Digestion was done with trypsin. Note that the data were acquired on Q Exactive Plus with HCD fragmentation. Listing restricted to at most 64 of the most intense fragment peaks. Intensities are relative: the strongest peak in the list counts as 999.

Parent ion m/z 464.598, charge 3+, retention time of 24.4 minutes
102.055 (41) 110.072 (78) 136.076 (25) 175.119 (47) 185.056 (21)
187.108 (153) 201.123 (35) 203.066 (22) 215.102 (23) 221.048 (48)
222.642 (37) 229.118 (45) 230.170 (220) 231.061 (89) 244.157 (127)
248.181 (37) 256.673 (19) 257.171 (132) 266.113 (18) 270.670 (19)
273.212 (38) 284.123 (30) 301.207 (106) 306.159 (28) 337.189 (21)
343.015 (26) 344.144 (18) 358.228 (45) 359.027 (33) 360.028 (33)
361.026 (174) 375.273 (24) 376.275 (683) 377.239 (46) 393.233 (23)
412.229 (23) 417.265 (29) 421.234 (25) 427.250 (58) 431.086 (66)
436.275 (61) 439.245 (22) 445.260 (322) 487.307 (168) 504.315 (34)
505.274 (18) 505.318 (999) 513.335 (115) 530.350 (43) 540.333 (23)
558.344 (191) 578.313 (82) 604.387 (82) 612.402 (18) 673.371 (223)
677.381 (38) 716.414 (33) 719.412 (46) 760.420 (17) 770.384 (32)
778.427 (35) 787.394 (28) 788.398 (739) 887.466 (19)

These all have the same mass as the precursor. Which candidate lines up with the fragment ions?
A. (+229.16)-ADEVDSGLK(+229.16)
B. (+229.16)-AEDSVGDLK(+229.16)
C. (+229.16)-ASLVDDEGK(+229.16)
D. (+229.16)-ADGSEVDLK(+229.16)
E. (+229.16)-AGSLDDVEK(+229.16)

(+229.16)-AGSLDDVEK(+229.16), listed as E. Matches among the b and y ions: 2 for A, 4 for B, 2 for C, 4 for D and 11 for E.

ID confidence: secure
Labelled peaks:
102.055 → immonium E
187.108 → int DV-CO
201.123 → int SL
203.066 → int DD-CO
215.102 → int DV
229.118 → int LD
230.170 → whole tag
231.061 → int DD
244.157 → y2-H2O 2+
273.212 → a1
301.207 → b1
344.144 → int LDD
358.228 → b2
376.275 → y1
417.265 → a3
427.250 → b3-H2O
445.260 → b3
487.307 → y2-H2O
505.318 → y2
530.350 → a4
540.333 → b4-H2O
558.344 → b4
604.387 → y3
673.371 → b5
719.412 → y4
770.384 → b6-H2O
788.398 → b6
887.466 → b7
Another precursor seems to contribute: (+229.16)-FSNVTVHK(+229.16)/3 at m/z 463.95, with y2 513.335, b3 578.313, y3 612.402, b4 677.381, b5 778.427